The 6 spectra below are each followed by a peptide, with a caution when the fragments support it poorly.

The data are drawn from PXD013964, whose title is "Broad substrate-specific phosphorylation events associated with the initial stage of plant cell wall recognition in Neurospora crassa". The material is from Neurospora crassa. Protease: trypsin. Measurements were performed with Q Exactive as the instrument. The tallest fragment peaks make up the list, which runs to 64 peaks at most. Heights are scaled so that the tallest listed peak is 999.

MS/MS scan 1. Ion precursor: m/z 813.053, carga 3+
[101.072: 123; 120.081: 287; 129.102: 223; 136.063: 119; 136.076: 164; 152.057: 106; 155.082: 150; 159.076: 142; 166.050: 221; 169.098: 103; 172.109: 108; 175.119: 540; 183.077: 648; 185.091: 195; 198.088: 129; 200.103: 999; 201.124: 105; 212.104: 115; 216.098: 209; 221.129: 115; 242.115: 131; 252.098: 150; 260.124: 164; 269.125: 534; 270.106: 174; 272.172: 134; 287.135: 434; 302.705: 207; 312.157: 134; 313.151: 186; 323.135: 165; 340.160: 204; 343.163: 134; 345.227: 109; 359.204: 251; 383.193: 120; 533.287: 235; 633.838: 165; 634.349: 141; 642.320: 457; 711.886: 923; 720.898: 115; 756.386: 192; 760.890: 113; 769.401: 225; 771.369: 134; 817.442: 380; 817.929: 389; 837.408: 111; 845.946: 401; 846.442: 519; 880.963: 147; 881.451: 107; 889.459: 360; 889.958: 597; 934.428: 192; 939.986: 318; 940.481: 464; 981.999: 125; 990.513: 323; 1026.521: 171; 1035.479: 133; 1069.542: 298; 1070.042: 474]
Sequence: AQSATTSGPNGVSGLPRPGS(ph)GMGLR with an M+2 precursor - probable or AQSATTSGPNGVS(ph)GLPRPGSGMGLR with an M+2 precursor - outside chance
These differ only in where the modification sits.
Backbone bonds with an ion: 5 of 24
Neutral mass: 2436.137 Da (M+2 peak)
Annotated peaks, taking the likeliest candidate: 175.119 (y1), 345.227 (y3), 533.287 (y5), 200.103 (b2), 287.135 (b3), 756.386 (y8-H3PO4), 633.838 (y13-H3PO4²⁺), 711.886 (y15-H3PO4²⁺), 845.946 (y18-H3PO4²⁺), 889.459 (y19-H3PO4²⁺), 939.986 (y20-H3PO4²⁺), 990.513 (y21-H3PO4²⁺), 1069.542 (y23-H3PO4²⁺), 183.077 (b2-NH3), 269.125 (b3-H2O), 270.106 (b3-NH3), 340.160 (b4-H2O), 172.109 (a2), 155.082 (internal-GP), 159.076 (internal-SA), 198.088 (internal-QS-H2O), 212.104 (internal-PN), 216.098 (internal-QS), 242.115 (internal-SGP), 260.124 (internal-SAT), 343.163 (internal-TSGP), 101.072 (imm. Q), 846.442 (y18-H3PO4²⁺ isotope), 889.958 (y19-H3PO4²⁺ isotope), 940.481 (y20-H3PO4²⁺ isotope), 1070.042 (y23-H3PO4²⁺ isotope)

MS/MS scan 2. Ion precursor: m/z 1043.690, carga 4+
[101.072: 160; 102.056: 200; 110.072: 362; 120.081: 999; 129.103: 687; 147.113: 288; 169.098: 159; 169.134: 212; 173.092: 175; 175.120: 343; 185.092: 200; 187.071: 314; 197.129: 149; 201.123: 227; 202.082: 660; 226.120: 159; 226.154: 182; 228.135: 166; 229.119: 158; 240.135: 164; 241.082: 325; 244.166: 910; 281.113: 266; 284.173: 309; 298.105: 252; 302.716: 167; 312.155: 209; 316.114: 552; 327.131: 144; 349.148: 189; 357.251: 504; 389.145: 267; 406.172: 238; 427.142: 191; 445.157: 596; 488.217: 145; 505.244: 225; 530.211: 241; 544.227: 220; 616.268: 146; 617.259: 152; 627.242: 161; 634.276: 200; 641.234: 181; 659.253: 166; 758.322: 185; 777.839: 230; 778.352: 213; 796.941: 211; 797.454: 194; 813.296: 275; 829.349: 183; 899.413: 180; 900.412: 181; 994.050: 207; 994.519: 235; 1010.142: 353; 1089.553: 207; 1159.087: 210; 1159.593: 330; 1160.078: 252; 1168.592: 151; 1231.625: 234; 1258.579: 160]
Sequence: SNFGVEPNDGNEADLS(ph)GAGETTEGQEDLTEKEEVEEHK with an M+1 precursor - outside chance or SNFGVEPNDGNEADLSGAGET(ph)TEGQEDLTEKEEVEEHK with an M+1 precursor - outside chance or SNFGVEPNDGNEADLSGAGETT(ph)EGQEDLTEKEEVEEHK with an M+1 precursor - outside chance
These differ only in where the modification sits.
Neutral mass: 4170.731 Da (M+1 peak)
Annotated peaks, taking the likeliest candidate: 147.113 (y1), 284.173 (y2), 899.413 (y7), 900.412 (y15²⁺), 202.082 (b2), 349.148 (b3), 406.172 (b4), 505.244 (b5), 634.276 (b6), 129.103 (y1-H2O), 312.155 (y5-H2O²⁺), 389.145 (b4-NH3), 488.217 (b5-NH3), 616.268 (b6-H2O), 617.259 (b6-NH3), 298.105 (internal-EAD-H2O), 316.114 (internal-EAD), 327.131 (internal-PND), 101.072 (imm. Q), 102.056 (imm. E), 110.072 (imm. H), 120.081 (imm. F)

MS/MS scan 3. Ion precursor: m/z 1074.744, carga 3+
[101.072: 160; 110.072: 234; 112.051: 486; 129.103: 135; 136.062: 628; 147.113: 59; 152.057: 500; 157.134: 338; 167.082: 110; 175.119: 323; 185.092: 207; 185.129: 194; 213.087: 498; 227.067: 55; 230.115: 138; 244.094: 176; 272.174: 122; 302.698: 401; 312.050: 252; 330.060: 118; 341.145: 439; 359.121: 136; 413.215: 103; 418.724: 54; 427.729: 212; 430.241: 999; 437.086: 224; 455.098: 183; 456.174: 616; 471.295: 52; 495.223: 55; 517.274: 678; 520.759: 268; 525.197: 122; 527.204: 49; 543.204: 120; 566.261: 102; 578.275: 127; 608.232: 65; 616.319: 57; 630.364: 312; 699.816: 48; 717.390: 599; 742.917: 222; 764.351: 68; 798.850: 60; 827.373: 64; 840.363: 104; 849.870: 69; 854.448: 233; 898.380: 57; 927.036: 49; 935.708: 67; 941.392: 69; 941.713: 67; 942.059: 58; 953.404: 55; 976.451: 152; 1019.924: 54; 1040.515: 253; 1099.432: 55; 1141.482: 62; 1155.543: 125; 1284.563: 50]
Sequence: IAPDQDS(ph)TSADEDTS(ph)ENEDGEHSLSPGTR with an M+2 precursor - outside chance or IAPDQDSTS(ph)ADEDTS(ph)ENEDGEHSLSPGTR with an M+2 precursor - outside chance or IAPDQDSTSADEDT(ph)S(ph)ENEDGEHSLSPGTR with an M+2 precursor - outside chance or IAPDQDST(ph)SADEDTS(ph)ENEDGEHSLSPGTR with an M+2 precursor - outside chance
These differ only in where the modification sits.
Neutral mass: 3221.210 Da (M+2 peak)
Annotated peaks, taking the likeliest candidate: 175.119 (y1), 430.241 (y4), 517.274 (y5), 630.364 (y6), 717.390 (y7), 854.448 (y8), 427.729 (y8²⁺), 1040.515 (y10), 520.759 (y10²⁺), 1155.543 (y11), 578.275 (y11²⁺), 699.816 (y13²⁺), 185.129 (b2), 413.215 (y4-NH3), 418.724 (y8-H2O²⁺), 798.850 (y15-H3PO4²⁺), 157.134 (a2), 167.082 (internal-SP-H2O), 185.092 (internal-SP), 213.087 (internal-PD), 244.094 (internal-DQ), 341.145 (internal-PDQ), 359.121 (internal-DQD), 456.174 (internal-PDQD), 101.072 (imm. Q), 110.072 (imm. H)

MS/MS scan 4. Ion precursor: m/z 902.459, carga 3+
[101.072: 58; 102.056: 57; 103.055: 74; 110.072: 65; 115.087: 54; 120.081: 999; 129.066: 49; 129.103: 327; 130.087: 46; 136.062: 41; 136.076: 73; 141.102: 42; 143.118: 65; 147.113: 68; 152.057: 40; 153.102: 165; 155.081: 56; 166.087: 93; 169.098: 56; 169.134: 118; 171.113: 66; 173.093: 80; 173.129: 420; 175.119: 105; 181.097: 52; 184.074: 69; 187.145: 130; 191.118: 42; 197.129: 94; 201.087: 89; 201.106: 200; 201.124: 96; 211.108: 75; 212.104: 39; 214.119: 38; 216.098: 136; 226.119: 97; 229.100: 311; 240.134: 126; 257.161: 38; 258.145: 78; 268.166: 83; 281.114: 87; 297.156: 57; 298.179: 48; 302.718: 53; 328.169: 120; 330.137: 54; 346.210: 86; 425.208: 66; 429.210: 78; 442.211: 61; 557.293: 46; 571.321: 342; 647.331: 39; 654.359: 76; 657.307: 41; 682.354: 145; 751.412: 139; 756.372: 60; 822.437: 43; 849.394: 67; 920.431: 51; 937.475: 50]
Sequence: SLPMVNTNVKPVAFGLDAPT(ph)PQAQK with an M+2 precursor - probable
Backbone bonds with an ion: 8 of 24
Neutral mass: 2704.355 Da (M+2 peak)
Annotated peaks: 147.113 (y1), 346.210 (y3), 571.321 (y5), 849.394 (y7), 920.431 (y8), 201.124 (b2), 298.179 (b3), 429.210 (b4), 129.103 (y1-H2O), 130.087 (y1-NH3), 257.161 (y2-H2O), 258.145 (y2-NH3), 654.359 (y6-H3PO4), 751.412 (y7-H3PO4), 822.437 (y8-H3PO4), 937.475 (y9-H3PO4), 173.129 (a2), 268.166 (internal-PVA), 297.156 (internal-PQA), 328.169 (internal-PMV), 442.211 (internal-PMVN), 657.307 (internal-PMVNTN), 101.072 (imm. Q), 120.081 (imm. F)

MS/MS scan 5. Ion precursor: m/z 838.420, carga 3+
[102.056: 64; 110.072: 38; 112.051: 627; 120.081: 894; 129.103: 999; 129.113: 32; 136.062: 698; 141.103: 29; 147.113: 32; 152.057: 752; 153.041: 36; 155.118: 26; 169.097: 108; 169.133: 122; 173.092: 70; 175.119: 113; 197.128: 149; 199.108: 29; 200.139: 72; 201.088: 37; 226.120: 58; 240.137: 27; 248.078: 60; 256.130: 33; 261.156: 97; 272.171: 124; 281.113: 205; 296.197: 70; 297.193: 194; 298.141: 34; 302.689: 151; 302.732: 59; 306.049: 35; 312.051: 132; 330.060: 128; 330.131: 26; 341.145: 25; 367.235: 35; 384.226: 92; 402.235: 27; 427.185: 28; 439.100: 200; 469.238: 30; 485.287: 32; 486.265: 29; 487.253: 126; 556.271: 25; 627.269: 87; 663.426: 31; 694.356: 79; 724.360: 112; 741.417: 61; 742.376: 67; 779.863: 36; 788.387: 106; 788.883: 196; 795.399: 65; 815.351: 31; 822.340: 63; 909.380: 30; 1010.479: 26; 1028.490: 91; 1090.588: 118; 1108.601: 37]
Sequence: KTATPAEEAEPAKPVVAPAS(ph)PENK with an M+1 precursor - probable
Backbone bonds with an ion: 7 of 23
Neutral mass: 2512.238 Da (M+1 peak)
Annotated peaks: 147.113 (y1), 261.156 (y2), 487.253 (y4), 822.340 (y7), 694.356 (y13²⁺), 402.235 (b4), 1028.490 (b10), 129.103 (y1-H2O), 469.238 (y4-H2O), 556.271 (y5-H3PO4), 724.360 (y7-H3PO4), 795.399 (y8-H3PO4), 1090.588 (y11-H3PO4), 384.226 (b4-H2O), 1010.479 (b10-H2O), 102.056 (imm. E)

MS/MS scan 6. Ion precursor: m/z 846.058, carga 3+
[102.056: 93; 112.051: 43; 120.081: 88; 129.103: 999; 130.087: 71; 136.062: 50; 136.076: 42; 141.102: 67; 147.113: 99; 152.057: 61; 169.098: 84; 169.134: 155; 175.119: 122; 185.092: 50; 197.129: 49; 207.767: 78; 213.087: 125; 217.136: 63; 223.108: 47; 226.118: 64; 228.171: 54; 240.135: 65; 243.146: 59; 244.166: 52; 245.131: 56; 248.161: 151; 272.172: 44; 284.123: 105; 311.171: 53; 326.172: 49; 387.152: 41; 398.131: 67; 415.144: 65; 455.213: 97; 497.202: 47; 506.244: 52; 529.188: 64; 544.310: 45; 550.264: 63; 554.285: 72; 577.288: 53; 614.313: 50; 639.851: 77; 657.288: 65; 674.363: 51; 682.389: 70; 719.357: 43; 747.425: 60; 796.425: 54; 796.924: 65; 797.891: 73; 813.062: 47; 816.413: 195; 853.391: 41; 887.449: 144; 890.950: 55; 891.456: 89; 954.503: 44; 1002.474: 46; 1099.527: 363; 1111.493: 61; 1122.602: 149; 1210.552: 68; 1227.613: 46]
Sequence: S(ph)DTENKPVEEVKPDAPAAAEETK with an M+1 precursor - favoured or SDT(ph)ENKPVEEVKPDAPAAAEETK with an M+1 precursor - outside chance
These differ only in where the modification sits.
Neutral mass: 2535.152 Da (M+1 peak)
Annotated peaks, taking the likeliest candidate: 147.113 (y1), 248.161 (y2), 506.244 (y4), 577.288 (y5), 719.357 (y7), 816.413 (y8), 887.449 (y9), 1002.474 (y10), 1099.527 (y11), 550.264 (y11²⁺), 1227.613 (y12), 614.313 (y12²⁺), 890.950 (y17²⁺), 129.103 (y1-H2O), 130.087 (y1-NH3), 415.144 (b4-H3PO4), 529.188 (b5-H3PO4), 657.288 (b6-H3PO4), 1111.493 (b10-H3PO4), 1210.552 (b11-H3PO4), 813.062 (precursor-H3PO4³⁺), 240.135 (internal-APA), 284.123 (internal-PDA), 311.171 (internal-APAA), 326.172 (internal-PVE), 455.213 (internal-PVEE), 554.285 (internal-PVEEV), 102.056 (imm. E), 891.456 (y17²⁺ isotope)